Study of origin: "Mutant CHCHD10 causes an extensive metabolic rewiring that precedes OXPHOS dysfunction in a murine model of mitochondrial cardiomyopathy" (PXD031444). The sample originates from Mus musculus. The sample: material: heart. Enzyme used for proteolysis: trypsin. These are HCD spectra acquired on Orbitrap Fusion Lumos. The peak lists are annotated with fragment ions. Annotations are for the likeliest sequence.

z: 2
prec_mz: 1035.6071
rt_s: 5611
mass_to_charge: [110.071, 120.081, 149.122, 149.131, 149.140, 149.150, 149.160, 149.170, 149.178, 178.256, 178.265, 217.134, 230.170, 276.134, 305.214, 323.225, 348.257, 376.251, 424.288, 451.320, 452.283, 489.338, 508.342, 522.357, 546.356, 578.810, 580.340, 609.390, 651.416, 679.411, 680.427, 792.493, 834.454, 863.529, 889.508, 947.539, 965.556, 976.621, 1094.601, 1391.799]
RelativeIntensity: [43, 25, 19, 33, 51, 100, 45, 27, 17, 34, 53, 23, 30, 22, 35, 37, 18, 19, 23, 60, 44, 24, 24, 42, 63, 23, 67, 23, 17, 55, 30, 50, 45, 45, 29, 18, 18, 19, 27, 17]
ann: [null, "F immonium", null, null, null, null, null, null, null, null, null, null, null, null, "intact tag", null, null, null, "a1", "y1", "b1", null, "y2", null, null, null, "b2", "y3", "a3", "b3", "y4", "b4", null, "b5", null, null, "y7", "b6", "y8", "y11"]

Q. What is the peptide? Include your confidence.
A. [TMTpro]-FQVIAIEGLDATGK[TMTpro]
ID confidence: 0.99
Alternatives: none